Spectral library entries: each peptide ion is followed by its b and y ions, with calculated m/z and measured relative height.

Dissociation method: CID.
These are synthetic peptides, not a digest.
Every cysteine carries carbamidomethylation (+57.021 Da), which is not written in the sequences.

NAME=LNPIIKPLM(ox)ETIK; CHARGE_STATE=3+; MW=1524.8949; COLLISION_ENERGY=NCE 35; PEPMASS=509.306
147.113/1 <y1>
181.126/1 <y3²⁺>
228.134/91 <b2>
260.197/2 <y2>
319.165/1 <y5²⁺>
325.187/1 <b3>
340.229/1 <b6²⁺>
361.245/1 <y3>
424.233/5 <y7²⁺>
438.271/2 <b4>
445.297/2 <b8²⁺>
488.281/10 <y8²⁺>
490.287/7 <y4>
518.815/8 <b9²⁺>
544.823/26 <y9²⁺>
551.355/1 <b5>
583.336/2 <b10²⁺>
601.365/12 <y10²⁺>
633.860/3 <b11²⁺>
637.323/1 <y5>
649.891/999 <y11²⁺>
679.450/1 <b6>
690.402/3 <b12²⁺>
706.913/13 <y12²⁺>
750.407/1 <y6>
847.459/1 <y7>
889.587/1 <b8>
975.554/1 <y8>
1088.638/1 <y9>
END

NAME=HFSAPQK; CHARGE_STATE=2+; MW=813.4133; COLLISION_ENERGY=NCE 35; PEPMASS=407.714
147.113/225 <y1>
222.106/13 <b4²⁺>
222.134/13 <y4²⁺>
265.650/18 <y5²⁺>
275.171/54 <y2>
285.135/943 <b2>
334.661/79 <b6²⁺>
339.184/82 <y6²⁺>
372.167/419 <b3>
372.224/419 <y3>
443.204/439 <b4>
443.261/439 <y4>
530.293/999 <y5>
540.257/156 <b5>
668.315/452 <b6>
677.362/790 <y6>
END

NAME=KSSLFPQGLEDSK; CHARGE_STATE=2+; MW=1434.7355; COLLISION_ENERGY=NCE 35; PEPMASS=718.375
216.134/25 <b2>
234.145/111 <y2>
303.166/10 <b3>
349.172/42 <y3>
388.693/8 <y7²⁺>
416.250/31 <b4>
423.229/1 <b8²⁺>
437.219/11 <y8²⁺>
478.214/40 <y4>
510.753/17 <y9²⁺>
544.293/4 <b10²⁺>
563.319/225 <b5>
567.295/1 <y10²⁺>
591.298/12 <y5>
601.806/7 <b11²⁺>
610.812/8 <y11²⁺>
645.322/7 <b12²⁺>
648.320/92 <y6>
654.328/17 <y12²⁺>
660.372/22 <b6>
776.378/16 <y7>
788.430/50 <b7>
845.452/10 <b8>
873.431/999 <y8>
958.536/48 <b9>
1020.500/266 <y9>
1087.578/66 <b10>
1133.584/45 <y10>
1202.605/401 <b11>
1220.616/117 <y11>
1289.637/68 <b12>
1307.648/248 <y12>
END

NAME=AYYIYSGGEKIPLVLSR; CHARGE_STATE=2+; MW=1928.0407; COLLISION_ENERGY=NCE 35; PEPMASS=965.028
375.235/50 <y3>
398.171/148 <b3>
463.313/1 <y8²⁺>
474.303/33 <y4>
511.255/58 <b4>
556.345/6 <y10²⁺>
584.856/17 <y11²⁺>
587.388/17 <y5>
623.311/7 <b11²⁺>
628.372/84 <y12²⁺>
674.318/33 <b5>
684.440/999 <y6>
709.904/226 <y13²⁺>
728.380/14 <b13²⁺>
761.350/25 <b6>
766.446/216 <y14²⁺>
797.524/285 <y7>
818.372/15 <b7>
834.456/8 <b15²⁺>
847.977/276 <y15²⁺>
875.393/25 <b8>
877.972/5 <b16²⁺>
925.619/260 <y8>
929.509/35 <y16²⁺>
1004.436/81 <b9>
1054.662/79 <y9>
1111.683/143 <y10>
1132.531/55 <b10>
1168.705/361 <y11>
1245.615/475 <b11>
1255.737/481 <y12>
1342.668/10 <b12>
1418.800/318 <y13>
1455.752/22 <b13>
1531.884/42 <y14>
1554.820/57 <b14>
1667.904/30 <b15>
1694.948/8 <y15>
1754.936/19 <b16>
END

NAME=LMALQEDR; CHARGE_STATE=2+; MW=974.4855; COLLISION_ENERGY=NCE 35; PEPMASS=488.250
175.119/11 <y1>
245.132/209 <b2>
274.127/4 <y4²⁺>
290.146/39 <y2>
316.169/138 <b3>
330.669/3 <y5²⁺>
366.188/40 <y6²⁺>
419.188/110 <y3>
429.253/85 <b4>
431.708/53 <y7²⁺>
547.247/271 <y4>
557.312/48 <b5>
660.331/192 <y5>
686.354/23 <b6>
731.368/999 <y6>
801.381/24 <b7>
862.409/45 <y7>
END

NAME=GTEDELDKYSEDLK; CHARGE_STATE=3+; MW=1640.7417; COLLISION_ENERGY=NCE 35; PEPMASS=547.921
159.076/17 <b2>
188.116/1 <y3²⁺>
260.197/99 <y2>
288.119/5 <b3>
296.153/7 <y5²⁺>
375.224/11 <y3>
377.685/20 <y6²⁺>
403.146/10 <b4>
441.732/20 <y7²⁺>
444.701/17 <b8²⁺>
499.245/37 <y8²⁺>
504.266/48 <y4>
526.233/51 <b9²⁺>
532.189/32 <b5>
555.787/29 <y9²⁺>
569.749/15 <b10²⁺>
591.298/82 <y5>
620.309/40 <y10²⁺>
634.270/8 <b11²⁺>
645.273/20 <b6>
677.822/217 <y11²⁺>
691.783/83 <b12²⁺>
742.344/999 <y12²⁺>
748.325/15 <b13²⁺>
754.362/35 <y6>
760.300/30 <b7>
792.867/2 <y13²⁺>
882.457/2 <y7>
888.395/16 <b8>
997.484/1 <y8>
1051.458/7 <b9>
1110.568/2 <y9>
1138.490/1 <b10>
END

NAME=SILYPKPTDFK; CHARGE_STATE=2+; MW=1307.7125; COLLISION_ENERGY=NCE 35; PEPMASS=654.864
201.123/62 <b2>
294.181/399 <y2>
304.158/1 <y5²⁺>
314.207/194 <b3>
368.205/6 <y6²⁺>
400.239/1 <b7²⁺>
409.208/4 <y3>
416.732/62 <y7²⁺>
477.271/49 <b4>
498.263/165 <y8²⁺>
508.277/3 <b9²⁺>
510.256/2 <y4>
554.805/320 <y9²⁺>
574.324/5 <b5>
581.811/1 <b10²⁺>
607.309/89 <y5>
611.348/10 <y10²⁺>
702.419/61 <b6>
735.404/32 <y6>
799.471/2 <b7>
832.456/999 <y7>
900.519/5 <b8>
995.520/202 <y8>
1015.546/848 <b9>
1108.604/120 <y9>
1162.614/50 <b10>
1221.688/1 <y10>
END

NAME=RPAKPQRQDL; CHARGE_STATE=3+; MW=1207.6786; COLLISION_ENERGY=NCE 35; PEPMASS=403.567
132.102/21 <y1>
227.150/7 <b4²⁺>
247.129/25 <y2>
254.161/147 <b2>
275.677/108 <b5²⁺>
325.198/999 <b3>
330.177/16 <y5²⁺>
378.704/764 <y6²⁺>
417.756/98 <b7²⁺>
442.751/53 <y7²⁺>
453.293/525 <b4>
478.270/23 <y8²⁺>
481.786/78 <b8²⁺>
526.796/484 <y9²⁺>
531.289/441 <y4>
539.299/191 <b9²⁺>
550.346/2 <b5>
659.347/83 <y5>
678.405/16 <b6>
756.400/249 <y6>
884.495/3 <y7>
955.532/9 <y8>
1052.585/12 <y9>
END

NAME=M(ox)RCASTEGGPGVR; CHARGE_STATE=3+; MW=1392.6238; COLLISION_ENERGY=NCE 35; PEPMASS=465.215
137.597/2 <y2²⁺>
166.108/11 <y3²⁺>
175.119/87 <y1>
214.634/129 <y4²⁺>
232.591/4 <b3²⁺>
243.145/41 <y5²⁺>
268.109/46 <b4²⁺>
274.187/26 <y2>
304.144/19 <b2>
311.625/90 <b5²⁺>
331.209/65 <y3>
336.177/59 <y7²⁺>
362.149/98 <b6²⁺>
386.701/327 <y8²⁺>
426.671/999 <b7²⁺>
428.262/426 <y4>
430.217/75 <y9²⁺>
455.181/436 <b8²⁺>
483.692/290 <b9²⁺>
485.283/273 <y5>
535.212/80 <b4>
542.305/966 <y6>
545.751/15 <y11²⁺>
560.729/44 <b11²⁺>
610.263/89 <b12²⁺>
622.244/160 <b5>
623.802/59 <y12²⁺>
671.347/182 <y7>
723.291/106 <b6>
772.395/62 <y8>
852.334/31 <b7>
859.427/3 <y9>
909.355/20 <b8>
966.377/22 <b9>
1090.495/1 <y11>
END